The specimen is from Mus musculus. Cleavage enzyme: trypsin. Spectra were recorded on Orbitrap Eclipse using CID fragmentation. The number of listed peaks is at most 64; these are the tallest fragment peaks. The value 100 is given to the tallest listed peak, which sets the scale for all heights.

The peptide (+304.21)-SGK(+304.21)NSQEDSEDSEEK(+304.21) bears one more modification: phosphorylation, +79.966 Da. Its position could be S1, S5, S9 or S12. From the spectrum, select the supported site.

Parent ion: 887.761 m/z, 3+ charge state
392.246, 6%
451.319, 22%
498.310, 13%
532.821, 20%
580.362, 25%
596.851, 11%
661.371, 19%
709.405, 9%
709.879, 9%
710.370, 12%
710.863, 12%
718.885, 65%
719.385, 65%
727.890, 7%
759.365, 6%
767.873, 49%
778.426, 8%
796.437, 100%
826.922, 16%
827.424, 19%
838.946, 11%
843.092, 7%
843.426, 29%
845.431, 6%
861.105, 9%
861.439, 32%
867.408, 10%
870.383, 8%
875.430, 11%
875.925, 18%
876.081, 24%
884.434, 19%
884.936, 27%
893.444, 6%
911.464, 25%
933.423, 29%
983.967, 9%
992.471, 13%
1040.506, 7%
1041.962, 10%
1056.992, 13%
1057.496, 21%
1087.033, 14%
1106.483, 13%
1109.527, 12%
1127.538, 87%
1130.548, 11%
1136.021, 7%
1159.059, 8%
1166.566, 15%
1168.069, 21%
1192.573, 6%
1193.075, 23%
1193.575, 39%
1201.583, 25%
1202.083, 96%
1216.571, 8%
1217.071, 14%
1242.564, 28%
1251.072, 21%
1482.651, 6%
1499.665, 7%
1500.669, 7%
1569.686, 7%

The assignment to S5 agrees with b1 at 392.246 and b4++ at 498.310, while the assignment to S1 does not. S5, not S9, is consistent with b8++ at 767.873, y7 at 1127.538 and y8 at 1242.564. Looking at b8++ at 767.873, y4 at 796.437 and y7 at 1127.538, the match is with S5, not with S12. The modification lies on S5, hence (+304.21)-SGK(+304.21)NS(+79.97)QEDSEDSEEK(+304.21).

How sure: 98%
Annotated peaks:
mz,ion
392.25,b1
451.32,y1
498.31,b4++
532.82,b5-H3PO4++
580.36,y2
596.85,b6-H3PO4++
661.37,b7-H3PO4++
709.41,y3
718.89,b8-H3PO4++
719.39,b8-H3PO4++ 13C
759.37,b8-NH3++
767.87,b8++
778.43,y4-H2O
796.44,y4
826.92,b10-H3PO4++
827.42,b10-H3PO4++ 13C
884.43,b11-H3PO4++
884.94,b11-H3PO4++ 13C
911.46,y5
933.42,b11++
992.47,b13-H3PO4++
1040.51,y6
1056.99,b14-H3PO4++
1057.50,b14-H3PO4++ 13C
1109.53,y7-H2O
1127.54,y7
1242.56,y8
1482.65,y10-NH3
1499.67,y10
1500.67,y10 13C